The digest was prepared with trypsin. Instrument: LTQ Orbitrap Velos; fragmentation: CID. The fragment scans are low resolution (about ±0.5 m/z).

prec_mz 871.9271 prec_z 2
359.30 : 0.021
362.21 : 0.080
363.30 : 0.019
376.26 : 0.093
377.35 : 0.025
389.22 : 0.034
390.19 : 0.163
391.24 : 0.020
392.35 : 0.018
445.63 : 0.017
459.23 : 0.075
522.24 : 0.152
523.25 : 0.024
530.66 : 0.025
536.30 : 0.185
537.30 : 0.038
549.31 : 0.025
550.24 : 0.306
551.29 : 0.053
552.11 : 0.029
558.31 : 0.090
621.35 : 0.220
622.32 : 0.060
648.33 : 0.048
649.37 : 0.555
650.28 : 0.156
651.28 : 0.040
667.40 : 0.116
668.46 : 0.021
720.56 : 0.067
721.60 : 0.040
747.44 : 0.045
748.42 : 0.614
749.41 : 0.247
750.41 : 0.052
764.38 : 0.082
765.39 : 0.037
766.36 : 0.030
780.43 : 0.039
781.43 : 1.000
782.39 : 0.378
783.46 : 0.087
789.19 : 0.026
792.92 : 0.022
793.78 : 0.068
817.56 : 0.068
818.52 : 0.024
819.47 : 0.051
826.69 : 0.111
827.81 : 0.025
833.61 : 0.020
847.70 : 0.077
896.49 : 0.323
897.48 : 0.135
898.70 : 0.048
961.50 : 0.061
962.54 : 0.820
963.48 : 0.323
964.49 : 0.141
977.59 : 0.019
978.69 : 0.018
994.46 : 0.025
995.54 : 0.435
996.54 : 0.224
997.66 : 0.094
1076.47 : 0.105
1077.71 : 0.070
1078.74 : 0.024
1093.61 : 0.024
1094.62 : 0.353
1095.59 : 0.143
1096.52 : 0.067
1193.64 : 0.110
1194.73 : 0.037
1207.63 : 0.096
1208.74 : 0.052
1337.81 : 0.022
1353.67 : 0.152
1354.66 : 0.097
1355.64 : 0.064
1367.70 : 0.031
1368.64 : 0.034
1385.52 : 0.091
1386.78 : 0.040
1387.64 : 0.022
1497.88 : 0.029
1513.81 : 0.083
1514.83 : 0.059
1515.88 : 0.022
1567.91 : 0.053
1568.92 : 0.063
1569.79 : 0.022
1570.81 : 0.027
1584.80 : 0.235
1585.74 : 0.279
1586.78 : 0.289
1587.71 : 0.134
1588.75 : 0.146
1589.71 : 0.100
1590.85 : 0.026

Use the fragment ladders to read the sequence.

Since the precursor at m/z 871.9271 has charge 2+, its neutral mass is 1741.840 Da.

From the C-terminus, the y series, with water plus one proton (19.018) as its origin:
y1 376.26: +357.24 = K(+229.16)
y2 536.30: +160.04 = C(+57.02)
y3 667.40: +131.10 = M
y4 781.43: +114.03 = N
y5 896.49: +115.06 = D
y6 995.54: +99.05 = V
y7 1094.62: +99.08 = V
y8 1193.64: +99.02 = V
y9 1353.67: +160.03 = C(+57.02)
The whole peptide (MH+) lies 389.18 above the last y ion, matching C(+57.02) with the terminal +229.16

b series read N-terminus first; origin at a proton (1.007):
b1 390.19: +389.18 = C(+57.02) with the terminal +229.16
b2 550.24: +160.05 = C(+57.02)
b3 649.37: +99.13 = V
b4 748.42: +99.05 = V
b6 962.54: +214.12 = a gap that could be D + V, or L/I + T
b7 1076.47: +113.93 = N
b8 1207.63: +131.16 = M
b9 1367.70: +160.07 = C(+57.02)
MH+ minus water minus the last b ion: 357.14 = K(+229.16)

The spectrum matches (tmt)-C(cam)C(cam)VVVDNMC(cam)K(tmt), whose calculated mass is 1741.839 Da.

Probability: 0.99
Annotation: 359.30 -> y1-NH3; 362.21 -> a1; 376.26 -> y1; 377.35 -> y1 13C; 390.19 -> b1; 391.24 -> b1 13C; 522.24 -> a2; 536.30 -> y2; 537.30 -> y2 13C; 550.24 -> b2; 551.29 -> b2 13C; 621.35 -> a3; 649.37 -> b3; 650.28 -> b3 13C; 667.40 -> y3; 668.46 -> y3 13C; 748.42 -> b4; 749.41 -> b4 13C; 764.38 -> y4-NH3; 765.39 -> y4-NH3 13C; 781.43 -> y4; 782.39 -> y4 13C; 819.47 -> a5; 896.49 -> y5; 897.48 -> y5 13C; 962.54 -> b6; 963.48 -> b6 13C; 977.59 -> y6-H2O; 995.54 -> y6; 996.54 -> y6 13C; 1076.47 -> b7; 1094.62 -> y7; 1095.59 -> y7 13C; 1193.64 -> y8; 1194.73 -> y8 13C; 1207.63 -> b8; 1208.74 -> b8 13C; 1353.67 -> y9; 1354.66 -> y9 13C; 1367.70 -> b9